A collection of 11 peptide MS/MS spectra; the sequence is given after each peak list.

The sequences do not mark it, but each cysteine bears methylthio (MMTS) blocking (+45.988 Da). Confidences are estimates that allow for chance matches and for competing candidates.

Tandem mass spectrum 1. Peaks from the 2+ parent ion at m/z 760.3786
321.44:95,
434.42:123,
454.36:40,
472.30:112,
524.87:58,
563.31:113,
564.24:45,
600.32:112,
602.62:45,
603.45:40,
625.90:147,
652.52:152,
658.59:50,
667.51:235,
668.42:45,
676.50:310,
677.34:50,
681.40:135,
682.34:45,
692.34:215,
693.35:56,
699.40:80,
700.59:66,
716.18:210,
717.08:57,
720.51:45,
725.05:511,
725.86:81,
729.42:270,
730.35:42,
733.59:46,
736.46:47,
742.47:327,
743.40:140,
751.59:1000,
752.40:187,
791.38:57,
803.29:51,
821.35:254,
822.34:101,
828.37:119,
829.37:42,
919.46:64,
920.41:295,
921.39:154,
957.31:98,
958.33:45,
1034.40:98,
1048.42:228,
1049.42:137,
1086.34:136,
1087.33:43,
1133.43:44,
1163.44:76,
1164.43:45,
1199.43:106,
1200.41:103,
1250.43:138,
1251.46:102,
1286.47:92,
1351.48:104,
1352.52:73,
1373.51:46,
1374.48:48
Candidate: APTSDKVEEELSSK
How sure: very high
Could also be: -
Error: +0.9 ppm
Organism: Bemisia tabaci
Order taken from the database: none
Matched peaks: 434.42 is y4 | 472.30 is b5 | 524.87 is y9++ | 563.31 is y5 | 564.24 is y5 13C | 600.32 is b6 | 625.90 is y11++ | 667.51 is y12-H2O++ | 676.50 is y12++ | 681.40 is b7-H2O | 692.34 is y6 | 693.35 is y6 13C | 699.40 is b7 | 725.05 is y13++ | 751.59 is p-H2O++ | 803.29 is y7-H2O | 821.35 is y7 | 822.34 is y7 13C | 828.37 is b8 | 829.37 is b8 13C | 920.41 is y8 | 921.39 is y8 13C | 957.31 is b9 | 958.33 is b9 13C | 1048.42 is y9 | 1049.42 is y9 13C | 1086.34 is b10 | 1087.33 is b10 13C | 1163.44 is y10 | 1164.43 is y10 13C | 1199.43 is b11 | 1250.43 is y11 | 1251.46 is y11 13C | 1286.47 is b12 | 1351.48 is y12 | 1352.52 is y12 13C | 1373.51 is b13 | 1374.48 is b13 13C

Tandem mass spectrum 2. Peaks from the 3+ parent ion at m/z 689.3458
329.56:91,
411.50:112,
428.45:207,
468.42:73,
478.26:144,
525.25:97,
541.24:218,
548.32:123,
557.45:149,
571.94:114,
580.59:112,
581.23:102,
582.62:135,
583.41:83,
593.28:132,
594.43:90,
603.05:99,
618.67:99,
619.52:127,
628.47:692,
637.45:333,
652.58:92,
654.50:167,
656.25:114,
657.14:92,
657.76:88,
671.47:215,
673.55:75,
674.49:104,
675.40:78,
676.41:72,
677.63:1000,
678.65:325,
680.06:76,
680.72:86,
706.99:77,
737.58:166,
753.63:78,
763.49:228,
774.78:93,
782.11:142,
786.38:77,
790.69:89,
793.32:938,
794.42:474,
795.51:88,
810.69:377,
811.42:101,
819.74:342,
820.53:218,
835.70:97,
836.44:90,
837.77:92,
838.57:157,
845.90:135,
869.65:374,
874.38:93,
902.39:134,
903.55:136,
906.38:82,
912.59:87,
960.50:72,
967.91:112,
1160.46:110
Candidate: EIDAGGMSLANTIVTDSPFK
How sure: high
Could also be: -
Error: +5.7 ppm
Organism: Bemisia tabaci
Order taken from the database: E1-I2, D3-A4, G5-L9, A10-T12, V14-T15, P18-K20
Matched peaks: 478.26 is y4 | 525.25 is b6-H2O | 571.94 is b12-H2O++ | 593.28 is y5 | 628.47 is b13-H2O++ | 637.45 is b13++ | 656.25 is b7-H2O | 737.58 is b15++ | 753.63 is y14-H2O++ | 793.32 is y7 | 794.42 is y7 13C | 819.74 is y16++ | 838.57 is b17++ | 874.38 is b9 | 906.38 is y8 | 912.59 is y18++ | 1160.46 is b12

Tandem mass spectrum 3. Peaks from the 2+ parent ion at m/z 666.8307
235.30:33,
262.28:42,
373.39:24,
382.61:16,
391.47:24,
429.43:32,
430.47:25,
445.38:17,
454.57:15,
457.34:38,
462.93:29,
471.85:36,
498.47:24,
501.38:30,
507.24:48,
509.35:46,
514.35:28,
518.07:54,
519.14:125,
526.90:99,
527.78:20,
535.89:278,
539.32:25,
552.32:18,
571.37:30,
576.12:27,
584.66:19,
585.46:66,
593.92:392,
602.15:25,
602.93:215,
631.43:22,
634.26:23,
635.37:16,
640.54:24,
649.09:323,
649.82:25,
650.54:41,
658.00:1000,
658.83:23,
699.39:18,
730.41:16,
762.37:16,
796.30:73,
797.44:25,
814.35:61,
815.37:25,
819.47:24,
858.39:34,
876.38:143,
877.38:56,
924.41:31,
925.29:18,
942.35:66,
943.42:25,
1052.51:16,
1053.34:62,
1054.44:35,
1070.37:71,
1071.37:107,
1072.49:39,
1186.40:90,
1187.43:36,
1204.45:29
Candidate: YVGHGGKDKEDK
How sure: very high
Could also be: -
Error: -0.1 ppm
Organism: Bemisia tabaci
Order taken from the database: Y1-V2, G5-K7
Matched peaks: 507.24 is y9++ | 519.14 is y4 | 535.89 is y10++ | 593.92 is b11++ | 634.26 is y5 | 658.00 is p-H2O++ | 796.30 is b8-H2O | 797.44 is b8-H2O 13C | 814.35 is b8 | 815.37 is b8 13C | 858.39 is y8-H2O | 876.38 is y8 | 877.38 is y8 13C | 924.41 is b9-H2O | 942.35 is b9 | 943.42 is b9 13C | 1070.37 is y10 | 1071.37 is b10 | 1072.49 is b10 13C | 1186.40 is b11 | 1187.43 is b11 13C

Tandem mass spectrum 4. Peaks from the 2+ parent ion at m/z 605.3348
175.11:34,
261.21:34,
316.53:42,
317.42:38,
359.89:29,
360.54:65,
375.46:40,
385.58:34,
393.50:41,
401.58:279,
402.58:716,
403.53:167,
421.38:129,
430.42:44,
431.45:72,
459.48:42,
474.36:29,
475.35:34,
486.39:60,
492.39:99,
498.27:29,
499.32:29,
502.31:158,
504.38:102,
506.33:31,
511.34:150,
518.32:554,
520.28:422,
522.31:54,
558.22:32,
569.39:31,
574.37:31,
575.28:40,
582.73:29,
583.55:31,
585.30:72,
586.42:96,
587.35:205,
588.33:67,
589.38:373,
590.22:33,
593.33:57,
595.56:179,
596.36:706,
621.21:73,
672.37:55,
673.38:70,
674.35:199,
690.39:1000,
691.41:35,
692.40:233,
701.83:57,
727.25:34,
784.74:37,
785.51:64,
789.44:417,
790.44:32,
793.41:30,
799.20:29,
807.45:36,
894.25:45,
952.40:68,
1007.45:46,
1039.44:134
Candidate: VASYVTAPFVR
How sure: very high
Could also be: -
Error: -0.3 ppm
Organism: Bemisia tabaci
Order taken from the database: V1-A2, S3-Y4, P8-V10
Matched peaks: 175.11 is y1 | 421.38 is y3 or b4 | 492.39 is a5 | 502.31 is b5-H2O | 511.34 is y9-H2O++ | 518.32 is y4 | 520.28 is b5 | 589.38 is y5 | 590.22 is y5 13C | 593.33 is a6 | 596.36 is p-H2O++ | 672.37 is y6-H2O | 673.38 is y6-NH3 | 674.35 is b7-H2O | 690.39 is y6 | 691.41 is y6 13C | 692.40 is b7 | 789.44 is y7 | 790.44 is y7 13C | 1039.44 is y9

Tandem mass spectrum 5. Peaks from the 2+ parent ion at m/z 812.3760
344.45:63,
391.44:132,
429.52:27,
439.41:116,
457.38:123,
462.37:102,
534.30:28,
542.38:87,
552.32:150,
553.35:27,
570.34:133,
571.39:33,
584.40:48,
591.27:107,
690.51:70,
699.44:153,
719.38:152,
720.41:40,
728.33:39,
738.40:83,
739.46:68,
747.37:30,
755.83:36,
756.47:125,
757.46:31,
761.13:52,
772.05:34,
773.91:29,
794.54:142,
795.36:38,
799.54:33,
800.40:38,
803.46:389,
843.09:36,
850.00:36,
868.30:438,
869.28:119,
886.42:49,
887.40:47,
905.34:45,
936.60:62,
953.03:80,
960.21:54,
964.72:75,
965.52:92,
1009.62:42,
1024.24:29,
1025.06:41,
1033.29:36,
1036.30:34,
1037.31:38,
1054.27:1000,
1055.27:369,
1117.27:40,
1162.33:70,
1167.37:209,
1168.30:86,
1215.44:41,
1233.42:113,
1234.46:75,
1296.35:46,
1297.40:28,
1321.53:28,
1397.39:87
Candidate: LLTEIWCQEASER
How sure: very high
Could also be: -
Error: -3.6 ppm
Organism: Bemisia tabaci
Order taken from the database: T3-E4, S11-R13
Matched peaks: 391.44 is y3 | 439.41 is b4-H2O | 457.38 is b4 | 462.37 is y4 | 542.38 is a5 | 552.32 is b5-H2O | 553.35 is b5-H2O 13C | 570.34 is b5 | 571.39 is b5 13C | 584.40 is y9++ | 591.27 is y5 | 699.44 is y11++ | 719.38 is y6 | 720.41 is y6 13C | 738.40 is b6-H2O | 755.83 is y12++ | 756.47 is b6 | 757.46 is b6 13C | 803.46 is p-H2O++ | 868.30 is y7 | 869.28 is y7 13C | 905.34 is b7 | 1033.29 is b8 | 1036.30 is y8-H2O | 1037.31 is y8-NH3 | 1054.27 is y8 | 1055.27 is y8 13C | 1162.33 is b9 | 1167.37 is y9 | 1168.30 is y9 13C | 1215.44 is b10-H2O | 1233.42 is b10 | 1234.46 is b10 13C | 1397.39 is y11

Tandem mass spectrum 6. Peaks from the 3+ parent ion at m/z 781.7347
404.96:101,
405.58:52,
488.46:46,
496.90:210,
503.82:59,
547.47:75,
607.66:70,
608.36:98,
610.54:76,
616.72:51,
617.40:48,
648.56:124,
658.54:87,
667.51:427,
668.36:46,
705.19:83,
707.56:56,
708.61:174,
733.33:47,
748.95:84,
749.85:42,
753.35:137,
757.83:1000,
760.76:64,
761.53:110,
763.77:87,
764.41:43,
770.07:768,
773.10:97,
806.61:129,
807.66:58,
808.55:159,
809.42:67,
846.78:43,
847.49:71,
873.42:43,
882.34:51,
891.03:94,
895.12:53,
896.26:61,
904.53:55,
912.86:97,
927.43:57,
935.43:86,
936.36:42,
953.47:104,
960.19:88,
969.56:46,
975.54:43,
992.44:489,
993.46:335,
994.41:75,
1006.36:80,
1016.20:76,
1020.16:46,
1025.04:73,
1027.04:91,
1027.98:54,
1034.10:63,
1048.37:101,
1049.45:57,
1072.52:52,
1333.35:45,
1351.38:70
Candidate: YINETDAQLTTTPSPGPITAPR
How sure: high
Could also be: -
Error: +2.9 ppm
Organism: Bemisia tabaci
Order taken from the database: Y1-I2, N3-E4, T5-Q8, P13-S14, P15-R22
Matched peaks: 404.96 is y8++ | 496.90 is y10++ | 547.47 is y11++ | 648.56 is y13++ | 667.51 is b12-H2O++ | 705.19 is y14++ | 808.55 is y8 | 809.42 is y8 13C | 912.86 is y18++ | 935.43 is b8 | 936.36 is b8 13C | 975.54 is y10-NH3 | 992.44 is y10 | 993.46 is y10 13C | 1034.10 is y20++ | 1048.37 is b9 | 1049.45 is b9 13C

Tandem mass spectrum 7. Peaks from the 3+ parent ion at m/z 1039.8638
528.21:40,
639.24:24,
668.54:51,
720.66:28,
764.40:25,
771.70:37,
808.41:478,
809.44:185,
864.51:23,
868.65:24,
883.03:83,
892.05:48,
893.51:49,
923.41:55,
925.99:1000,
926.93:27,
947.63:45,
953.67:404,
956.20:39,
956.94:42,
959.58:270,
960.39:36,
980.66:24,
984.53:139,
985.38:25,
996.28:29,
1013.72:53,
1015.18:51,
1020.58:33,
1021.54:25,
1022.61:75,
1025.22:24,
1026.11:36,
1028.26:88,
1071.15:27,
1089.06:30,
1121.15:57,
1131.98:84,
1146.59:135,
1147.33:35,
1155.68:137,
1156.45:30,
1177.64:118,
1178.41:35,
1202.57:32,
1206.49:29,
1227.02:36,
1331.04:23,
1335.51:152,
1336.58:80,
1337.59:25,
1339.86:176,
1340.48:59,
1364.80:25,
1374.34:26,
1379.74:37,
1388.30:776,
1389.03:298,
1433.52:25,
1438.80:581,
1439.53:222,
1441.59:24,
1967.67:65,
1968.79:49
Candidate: LQTPPQVLTLDEHFYPSLDDPPELPGAK
How sure: high
Could also be: -
Error: -0.3 ppm
Organism: Bemisia tabaci
Order taken from the database: L1-Q2, P5-Q6, T9-D11, E12-D19, P21-K28
Matched peaks: 764.40 is b7 | 808.41 is y8 | 809.44 is y8 13C | 883.03 is b15-H2O++ or y16-H2O++ | 893.51 is y24+++ | 923.41 is y9 | 925.99 is y25+++ | 953.67 is y26-H2O+++ | 959.58 is y26+++ | 1089.06 is b19-H2O++ | 1121.15 is y20++ | 1146.59 is b20-H2O++ | 1155.68 is b20++ | 1177.64 is y21++ | 1206.49 is b11 | 1227.02 is y22++ | 1335.51 is y13 or b12 | 1339.86 is y24++ | 1388.30 is y25++ | 1438.80 is y26++

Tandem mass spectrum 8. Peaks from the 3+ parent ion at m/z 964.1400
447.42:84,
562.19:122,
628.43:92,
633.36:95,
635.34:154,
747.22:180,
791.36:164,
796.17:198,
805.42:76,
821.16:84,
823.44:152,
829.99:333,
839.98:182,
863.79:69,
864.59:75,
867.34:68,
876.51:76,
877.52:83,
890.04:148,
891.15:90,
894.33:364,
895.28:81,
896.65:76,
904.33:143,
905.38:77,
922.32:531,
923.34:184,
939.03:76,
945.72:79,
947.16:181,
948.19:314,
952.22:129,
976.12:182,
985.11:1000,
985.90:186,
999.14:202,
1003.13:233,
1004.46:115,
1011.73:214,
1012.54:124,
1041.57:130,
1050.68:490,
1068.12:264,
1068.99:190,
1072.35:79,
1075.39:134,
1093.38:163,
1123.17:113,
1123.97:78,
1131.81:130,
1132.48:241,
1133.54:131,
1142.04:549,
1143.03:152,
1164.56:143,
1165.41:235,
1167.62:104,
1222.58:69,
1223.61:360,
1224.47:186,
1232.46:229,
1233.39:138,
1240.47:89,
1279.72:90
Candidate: VAVDATAYMPNVPLVNAAQAFNADANSR
How sure: high
Could also be: -
Error: -3.4 ppm
Order taken from the database: V1-T6, P10-V12, P13-A17, Q19-A20, N22-A23, A25-R28
Matched peaks: 562.19 is y5 | 747.22 is y7 | 791.36 is b8 | 829.99 is y16++ | 863.79 is b17++ | 894.33 is y8 | 895.28 is y8 13C | 904.33 is b9-H2O | 905.38 is b9-H2O 13C | 922.32 is b9 | 923.34 is b9 13C | 985.11 is y19++ | 999.14 is b20++ | 1050.68 is y20++ | 1072.35 is b21++ | 1075.39 is y10-H2O | 1093.38 is y10 | 1132.48 is y21++ | 1164.56 is y11 | 1167.62 is y22++ | 1222.58 is b24++ | 1232.46 is b12 | 1233.39 is b12 13C

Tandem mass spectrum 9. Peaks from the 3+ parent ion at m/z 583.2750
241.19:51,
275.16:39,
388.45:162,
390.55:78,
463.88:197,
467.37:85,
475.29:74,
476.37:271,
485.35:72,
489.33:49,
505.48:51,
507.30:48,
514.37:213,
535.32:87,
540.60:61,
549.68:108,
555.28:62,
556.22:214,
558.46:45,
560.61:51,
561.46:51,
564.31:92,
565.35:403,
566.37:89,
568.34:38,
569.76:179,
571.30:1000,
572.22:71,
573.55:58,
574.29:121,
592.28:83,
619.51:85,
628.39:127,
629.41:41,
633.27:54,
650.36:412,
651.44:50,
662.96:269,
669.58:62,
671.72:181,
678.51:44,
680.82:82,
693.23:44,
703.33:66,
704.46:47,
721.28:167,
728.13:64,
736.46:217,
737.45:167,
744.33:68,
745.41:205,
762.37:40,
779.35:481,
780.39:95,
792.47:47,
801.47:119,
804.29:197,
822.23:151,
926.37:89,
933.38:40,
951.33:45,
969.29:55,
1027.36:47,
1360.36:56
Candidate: EEFSVETFEDFLQK
How sure: very high
Could also be: -
Error: +2.5 ppm
Organism: Bemisia tabaci
Order taken from the database: F3-S4
Matched peaks: 275.16 is y2 | 463.88 is y7++ | 476.37 is b8-H2O++ | 485.35 is b8++ | 514.37 is y8++ | 535.32 is y4 | 549.68 is b9++ | 564.31 is a5 | 569.76 is y9-H2O++ | 574.29 is b5-H2O | 592.28 is b5 | 619.51 is y10-H2O++ | 628.39 is y10++ | 633.27 is y5-NH3 | 650.36 is y5 | 651.44 is y5 13C | 662.96 is y11-H2O++ | 671.72 is y11++ or b11-H2O++ | 680.82 is b11++ | 703.33 is b6-H2O | 721.28 is b6 | 736.46 is y12-H2O++ | 745.41 is y12++ | 762.37 is y6-NH3 | 779.35 is y6 | 780.39 is y6 13C | 792.47 is b13-H2O++ | 801.47 is b13++ | 804.29 is b7-H2O | 822.23 is b7 | 926.37 is y7 | 951.33 is b8-H2O | 969.29 is b8 | 1027.36 is y8

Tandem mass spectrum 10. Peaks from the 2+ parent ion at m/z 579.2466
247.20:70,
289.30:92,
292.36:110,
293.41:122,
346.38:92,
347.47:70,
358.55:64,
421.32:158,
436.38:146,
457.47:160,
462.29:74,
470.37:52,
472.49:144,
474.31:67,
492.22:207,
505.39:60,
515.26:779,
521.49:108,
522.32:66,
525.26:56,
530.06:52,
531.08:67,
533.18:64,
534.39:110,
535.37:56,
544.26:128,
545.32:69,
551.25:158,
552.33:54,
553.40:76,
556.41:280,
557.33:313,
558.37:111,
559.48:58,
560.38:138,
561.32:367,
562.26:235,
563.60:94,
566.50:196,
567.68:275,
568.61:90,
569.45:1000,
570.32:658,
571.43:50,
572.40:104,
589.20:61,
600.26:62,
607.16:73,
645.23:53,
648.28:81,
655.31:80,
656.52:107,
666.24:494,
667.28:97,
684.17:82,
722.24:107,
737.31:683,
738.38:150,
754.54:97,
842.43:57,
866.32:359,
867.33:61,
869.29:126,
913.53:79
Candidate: GAYEADDFGGR
How sure: very high
Could also be: -
Error: +0.1 ppm
Organism: Bemisia tabaci
Order taken from the database: G1-A2, G9-R11
Matched peaks: 289.30 is y3 | 474.31 is b5-H2O | 492.22 is b5 | 515.26 is y9++ | 533.18 is y5-H2O | 551.25 is y5 | 552.33 is y5 13C | 589.20 is b6-H2O | 607.16 is b6 | 648.28 is y6-H2O | 666.24 is y6 | 667.28 is y6 13C | 722.24 is b7 | 737.31 is y7 | 738.38 is y7 13C | 866.32 is y8 | 867.33 is y8 13C | 869.29 is b8

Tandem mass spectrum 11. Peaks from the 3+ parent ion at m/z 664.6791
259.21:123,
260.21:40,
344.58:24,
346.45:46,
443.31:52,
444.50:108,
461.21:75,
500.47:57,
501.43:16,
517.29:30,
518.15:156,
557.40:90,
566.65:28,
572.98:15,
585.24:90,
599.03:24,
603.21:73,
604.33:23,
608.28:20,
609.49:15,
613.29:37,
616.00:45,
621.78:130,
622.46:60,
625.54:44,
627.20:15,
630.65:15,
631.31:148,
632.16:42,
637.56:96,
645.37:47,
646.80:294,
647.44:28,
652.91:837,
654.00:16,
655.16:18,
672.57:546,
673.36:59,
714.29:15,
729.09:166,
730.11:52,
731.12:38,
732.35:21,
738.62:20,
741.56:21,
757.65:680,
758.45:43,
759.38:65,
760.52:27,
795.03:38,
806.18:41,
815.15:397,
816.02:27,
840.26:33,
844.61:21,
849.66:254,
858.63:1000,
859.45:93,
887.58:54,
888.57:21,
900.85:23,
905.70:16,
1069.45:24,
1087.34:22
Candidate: EM(ox)SDGITELIKIEQELK
How sure: very high
Could also be: -
Error: +1.1 ppm
Order taken from the database: E1-M2, T7-E8, I12-E13, Q14-K17
Matched peaks: 259.21 is b2-H2O or y4++ | 444.50 is y7++ | 461.21 is b4-H2O | 517.29 is y4 | 518.15 is b5-H2O | 557.40 is y9++ | 621.78 is y10++ or y16+++ | 631.31 is b6-H2O | 632.16 is b6-H2O 13C | 672.57 is y11++ | 729.09 is y12++ | 741.56 is y6-H2O | 757.65 is y13++ | 759.38 is y6 | 760.52 is y6 13C | 815.15 is y14++ | 849.66 is y15-H2O++ | 858.63 is y15++ | 887.58 is y7 | 888.57 is y7 13C

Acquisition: The sample originates from Bemisia tabaci. Proteolytic enzyme: trypsin. Note that the instrument was LTQ Orbitrap Velos. Low-resolution MS/MS; allow 0.5 m/z on fragment masses.